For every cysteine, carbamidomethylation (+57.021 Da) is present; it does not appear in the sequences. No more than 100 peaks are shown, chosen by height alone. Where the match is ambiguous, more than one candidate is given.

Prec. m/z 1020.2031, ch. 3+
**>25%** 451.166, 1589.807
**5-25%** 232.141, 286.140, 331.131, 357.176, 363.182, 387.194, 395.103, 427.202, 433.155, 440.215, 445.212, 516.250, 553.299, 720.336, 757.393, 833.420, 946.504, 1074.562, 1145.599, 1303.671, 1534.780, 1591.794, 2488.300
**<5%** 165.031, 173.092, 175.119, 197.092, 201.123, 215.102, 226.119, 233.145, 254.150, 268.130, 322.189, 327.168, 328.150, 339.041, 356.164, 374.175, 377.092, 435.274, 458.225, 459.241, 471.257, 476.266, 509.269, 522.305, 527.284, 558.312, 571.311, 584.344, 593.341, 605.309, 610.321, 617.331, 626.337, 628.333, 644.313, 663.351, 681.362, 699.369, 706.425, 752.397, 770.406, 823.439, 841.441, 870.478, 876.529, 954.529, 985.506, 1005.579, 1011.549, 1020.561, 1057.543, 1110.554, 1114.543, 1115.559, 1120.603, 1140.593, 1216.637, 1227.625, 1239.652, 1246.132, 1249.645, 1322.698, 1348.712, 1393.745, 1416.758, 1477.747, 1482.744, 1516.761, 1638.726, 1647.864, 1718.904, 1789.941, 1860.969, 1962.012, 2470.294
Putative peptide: [Acetyl]-ATAATIPSVATATAAALGEVEDEGLLASLFR
Probability correct: 99%
Close rivals: none
Mods: acetylation on the N-terminus; Chemical formula: C134H220N34O47; Matched intensity: 25%; Cleavages seen: 23 of 30; Measured neutral mass: 3057.587 Da
Ions assigned: 175.119 [y1 +R]; 322.189 [y2 +F]; 435.274 [y3 +L]; 522.305 [y4 +S]; 593.341 [y5 +A]; 706.425 [y6 +L]; 876.529 [y8 +GL]; 1005.579 [y9 +E]; 1120.603 [y10 +D]; 1249.645 [y11 +E]; 1348.712 [y12 +V]; 1477.747 [y13 +E]; 1534.780 [y14 +G]; 1647.864 [y15 +L]; 1718.904 [y16 +A]; 1789.941 [y17 +A]; 1860.969 [y18 +A]; 1962.012 [y19 +T]; 2488.300 [y25]; 215.102 [b2 +[Acetyl]-AT]; 286.140 [b3 +A]; 357.176 [b4 +A]; 458.225 [b5 +T]; 571.311 [b6 +I]; 1516.761 [y14-H2O]; 2470.294 [y25-H2O]; 197.092 [b2-H2O]; 268.130 [b3-H2O]; 440.215 [b5-H2O]; 553.299 [b6-H2O]; 1322.698 [b15-H2O]; 1393.745 [b16-H2O]; 527.284 [internal PSVATA]

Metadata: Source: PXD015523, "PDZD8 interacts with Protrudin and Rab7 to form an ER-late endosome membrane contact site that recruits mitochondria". This one is from Homo sapiens. Experimental condition: strain: HCT116; material: cells; treatment: DSP crosslinking; extract: immunoprecipitation, on-bead tryptic digest. Digested with trypsin. Instrument: Q Exactive Plus. The peak lists were processed by MaxQuant, which moves fragments of known charge to their 1+ m/z.